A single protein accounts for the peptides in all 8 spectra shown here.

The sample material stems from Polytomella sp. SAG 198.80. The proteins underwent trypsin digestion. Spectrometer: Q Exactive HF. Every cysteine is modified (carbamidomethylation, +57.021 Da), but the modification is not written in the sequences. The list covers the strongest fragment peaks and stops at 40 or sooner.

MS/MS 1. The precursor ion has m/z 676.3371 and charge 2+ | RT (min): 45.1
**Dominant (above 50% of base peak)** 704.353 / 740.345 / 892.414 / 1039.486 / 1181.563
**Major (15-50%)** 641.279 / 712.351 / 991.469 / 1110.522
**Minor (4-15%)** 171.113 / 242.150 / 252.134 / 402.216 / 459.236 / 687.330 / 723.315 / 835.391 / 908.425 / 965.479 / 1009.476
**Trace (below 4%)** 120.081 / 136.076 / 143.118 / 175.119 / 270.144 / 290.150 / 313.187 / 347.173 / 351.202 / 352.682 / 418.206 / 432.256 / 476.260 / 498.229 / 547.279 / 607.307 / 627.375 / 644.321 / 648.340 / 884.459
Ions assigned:
y1 +R	175.119
y4 +GPF	476.260
y5 +M	607.307
y6 +P	704.353
y6²⁺	352.682
y7 +M	835.391
y7²⁺	418.206
y8 +G	892.414
y9 +F	1039.486
y10 +A	1110.522
y11 +A	1181.563
b2 +AV	171.113
b3 +A	242.150
b4 +A	313.187
y3-NH3	402.216
y4-NH3	459.236
y6-NH3	687.330
a2	143.118
AAF internal	290.150
AAFG internal	347.173
immonium F	120.081
Proposed peptides:
1. AVAAFGMPMGPFR: 99%

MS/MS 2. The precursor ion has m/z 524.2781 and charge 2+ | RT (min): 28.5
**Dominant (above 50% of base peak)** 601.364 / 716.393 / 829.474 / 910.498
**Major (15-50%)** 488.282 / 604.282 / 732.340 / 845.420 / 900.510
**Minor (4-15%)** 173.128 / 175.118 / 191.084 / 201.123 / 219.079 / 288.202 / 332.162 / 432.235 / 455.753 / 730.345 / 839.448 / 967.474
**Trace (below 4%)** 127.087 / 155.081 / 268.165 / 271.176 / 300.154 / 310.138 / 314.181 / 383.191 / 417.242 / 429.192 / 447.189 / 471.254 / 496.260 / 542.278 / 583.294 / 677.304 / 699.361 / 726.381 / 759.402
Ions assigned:
y1 +R	175.118
y2 +L	288.202
y3 +E	417.242
y4 +A	488.282
y5 +I	601.364
y6 +D	716.393
y7 +L	829.474
y8 +A	900.510
b2 +M(ox)A	219.079
b3 +L	332.162
b4 +D	447.189
y2-NH3	271.176
y4-NH3	471.254
y6-NH3	699.361
b2-CH4SO	155.081
b3-CH4SO	268.165
b4-CH4SO	383.191
a2	191.084
ALD internal	300.154
Proposed peptides:
1. M(ox)ALDIAELR: 99%

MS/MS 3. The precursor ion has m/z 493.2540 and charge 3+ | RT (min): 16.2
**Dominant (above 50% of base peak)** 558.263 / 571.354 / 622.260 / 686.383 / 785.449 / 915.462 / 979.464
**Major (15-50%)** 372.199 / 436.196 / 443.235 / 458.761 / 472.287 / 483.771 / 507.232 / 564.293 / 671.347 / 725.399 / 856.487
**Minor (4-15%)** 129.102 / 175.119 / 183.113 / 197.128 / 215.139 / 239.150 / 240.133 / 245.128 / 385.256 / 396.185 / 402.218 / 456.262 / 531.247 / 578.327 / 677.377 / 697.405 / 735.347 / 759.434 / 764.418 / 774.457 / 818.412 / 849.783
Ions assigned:
y1 +R	175.119
y4 +GM(ox)G	436.196
y5 +A	507.232
y6 +D	622.260
y7 +L	735.347
y9 +PF	979.464
b7	856.487
y4-CH4SO	372.199
y5-CH4SO	443.235
y6-CH4SO	558.263
y7-CH4SO	671.347
y8-CH4SO	818.412
y9-CH4SO	915.462
b5-H2O	578.327
b6-H2O	725.399
a2	215.139
Proposed peptides:
1. EIQKPFLDAGM(ox)GR: 99%

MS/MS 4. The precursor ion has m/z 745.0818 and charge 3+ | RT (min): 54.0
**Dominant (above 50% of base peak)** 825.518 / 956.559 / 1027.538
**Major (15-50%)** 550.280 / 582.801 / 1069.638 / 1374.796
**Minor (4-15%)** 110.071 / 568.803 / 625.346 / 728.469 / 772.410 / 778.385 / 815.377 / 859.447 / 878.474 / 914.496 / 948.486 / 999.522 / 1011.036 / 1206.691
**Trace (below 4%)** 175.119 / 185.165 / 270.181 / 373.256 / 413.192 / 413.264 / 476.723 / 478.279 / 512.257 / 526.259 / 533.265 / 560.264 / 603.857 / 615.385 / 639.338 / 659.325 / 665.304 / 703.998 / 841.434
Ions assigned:
y1 +R	175.119
y3 +VV	373.256
y5 +LE	615.385
y6 +L	728.469
y7 +P	825.518
y7²⁺	413.264
y8 +M	956.559
y9 +I	1069.638
y10 +H	1206.691
y10²⁺	603.857
y12 +PA	1374.796
y15²⁺ +FFS	878.474
y18²⁺ +GAH	1011.036
b3 +LVG	270.181
b5 +AH	478.279
b6 +F	625.346
b7 +F	772.410
b8 +S	859.447
b10 +PA	1027.538
b11²⁺ +H	582.801
b12²⁺ +I	639.338
b8-H2O	841.434
a2	185.165
GAHF internal	413.192
PAHIM internal	550.280
immonium H	110.071
Proposed peptides:
1. LVGAHFFSPAHIMPLLEVVR: 99%

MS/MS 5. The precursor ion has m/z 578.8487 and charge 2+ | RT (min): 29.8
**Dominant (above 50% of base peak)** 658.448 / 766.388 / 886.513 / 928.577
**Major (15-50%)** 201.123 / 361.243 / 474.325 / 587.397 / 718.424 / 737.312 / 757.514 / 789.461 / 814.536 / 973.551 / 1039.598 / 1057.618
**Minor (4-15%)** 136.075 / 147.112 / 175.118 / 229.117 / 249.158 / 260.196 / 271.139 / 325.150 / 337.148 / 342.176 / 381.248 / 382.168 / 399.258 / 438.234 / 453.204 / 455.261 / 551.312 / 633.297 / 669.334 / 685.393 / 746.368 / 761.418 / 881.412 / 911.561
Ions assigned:
y1 +K	147.112
y2 +L	260.196
y3 +T	361.243
y4 +I	474.325
y6 +AI	658.448
y7 +V	757.514
y8 +G	814.536
y9 +N	928.577
y10 +E	1057.618
b2 +VE	229.117
y8-NH3²⁺	399.258
b3-H2O	325.150
b4-H2O	382.168
a2	201.123
NGV internal	271.139
NGVA internal	342.176
Proposed peptides:
1. VENGVAIITLK: 99%
Likely also present: ANSPAMLVLSR [z=2] - y1 175.118, y6 718.424, y7 789.461, y8 886.513, y9 973.551

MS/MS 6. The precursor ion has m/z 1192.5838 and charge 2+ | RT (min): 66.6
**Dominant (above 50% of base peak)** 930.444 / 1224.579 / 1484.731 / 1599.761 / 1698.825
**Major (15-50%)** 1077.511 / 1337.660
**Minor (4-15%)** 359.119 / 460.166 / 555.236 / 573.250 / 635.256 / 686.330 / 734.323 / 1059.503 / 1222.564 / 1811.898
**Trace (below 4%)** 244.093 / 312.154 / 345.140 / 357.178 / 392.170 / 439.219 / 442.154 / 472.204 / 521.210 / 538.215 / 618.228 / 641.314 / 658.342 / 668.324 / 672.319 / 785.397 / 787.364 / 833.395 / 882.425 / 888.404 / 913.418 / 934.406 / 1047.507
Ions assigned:
y3 +GCR	392.170
y4 +E	521.210
y5 +N	635.256
y6 +V	734.323
y7 +V	833.395
y8 +P	930.444
y9 +F	1077.511
y10 +F	1224.579
y11 +I	1337.660
y12 +F	1484.731
y13 +D	1599.761
y14 +V	1698.825
y15 +I	1811.898
b5	573.250
b6 +I	686.330
b7 +V	785.397
y5-NH3	618.228
y8-NH3	913.418
y9-H2O	1059.503
b3-H2O	312.154
b5-H2O	555.236
b6-H2O	668.324
b8-H2O	882.425
a6	658.342
DQ internal	244.093
TDQ internal	345.140
QDI internal	357.178
DQD internal	359.119
TDQD internal	460.166
DQDI internal	472.204
Proposed peptides:
1. LTDQDIVDFIFFPVVNEGCR: 99%

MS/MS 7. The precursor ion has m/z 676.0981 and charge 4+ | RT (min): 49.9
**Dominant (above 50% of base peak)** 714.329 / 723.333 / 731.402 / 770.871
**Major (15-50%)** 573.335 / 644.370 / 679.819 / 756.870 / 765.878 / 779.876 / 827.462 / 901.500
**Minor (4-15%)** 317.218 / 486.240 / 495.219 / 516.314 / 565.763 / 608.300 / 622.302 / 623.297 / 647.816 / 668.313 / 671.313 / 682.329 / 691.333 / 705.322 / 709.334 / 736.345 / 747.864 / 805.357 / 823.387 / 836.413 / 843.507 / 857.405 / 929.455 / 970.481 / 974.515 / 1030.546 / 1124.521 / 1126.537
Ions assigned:
y3 +GLK	317.218
y6 +GAA	516.314
y7 +G	573.335
y8 +A	644.370
y9 +S	731.402
y11 +GI	901.500
y12 +E	1030.546
b5	486.240
b6 +H	623.297
b8 +PH	857.405
b9 +L	970.481
b10²⁺ +C	565.763
b11²⁺ +L	622.302
b12²⁺ +D	679.819
b13²⁺ +S	723.333
b14²⁺ +I	779.876
b15²⁺ +L	836.413
b17²⁺ +EG	929.455
y10-NH3	827.462
b13-H2O²⁺	714.329
b14-H2O²⁺	770.871
PHLCLD internal	736.345
Proposed peptides:
1. M(ox)PGLAHPHLCLDSILEGISAGGAAGLK: 98%

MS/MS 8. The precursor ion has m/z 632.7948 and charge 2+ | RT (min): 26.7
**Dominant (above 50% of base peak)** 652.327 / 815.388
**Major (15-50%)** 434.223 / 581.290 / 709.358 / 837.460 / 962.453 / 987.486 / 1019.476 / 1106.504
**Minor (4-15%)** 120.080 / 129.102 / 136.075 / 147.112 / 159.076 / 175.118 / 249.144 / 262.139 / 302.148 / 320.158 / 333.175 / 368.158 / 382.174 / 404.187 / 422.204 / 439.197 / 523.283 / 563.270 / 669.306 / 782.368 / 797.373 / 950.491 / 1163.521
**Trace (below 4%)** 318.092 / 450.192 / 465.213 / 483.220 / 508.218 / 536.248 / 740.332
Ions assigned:
y1 +K	147.112
y2 +D	262.139
y3 +A	333.175
y4 +T	434.223
y5 +F	581.290
y6 +A	652.327
y7 +Y	815.388
y8 +F	962.453
y9 +G	1019.476
y10 +S	1106.504
y11 +G	1163.521
b2 +TG	159.076
b5 +SGF	450.192
y1-H2O	129.102
y7-H2O	797.373
a5	422.204
AFT-H2O internal	302.148
AFT internal	320.158
GFY internal	368.158
FYA internal	382.174
GFYA internal	439.197
YAFT internal	483.220
immonium F	120.080
immonium Y	136.075
Proposed peptides:
1. TGSGFYAFTADK: 99%

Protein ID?
3-hydroxyacyl-CoA dehydrogenase (PPAR00522_LOCUS4198, A0A7S0UTE4, Polytomella parva).

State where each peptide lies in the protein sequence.
VENGVAIITLK (10-20), MALDIAELR (193-201), MPGLAHPHLCLDSILEGISAGGAAGLK (235-261), EIQKPFLDAGMGR (335-347), LVGAHFFSPAHIMPLLEVVR (444-463), AVAAFGMPMGPFR (524-536), TGSGFYAFTADK (580-591), LTDQDIVDFIFFPVVNEGCR (630-649).

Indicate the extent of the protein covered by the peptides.
That is 125 of 747 residues, so 17%.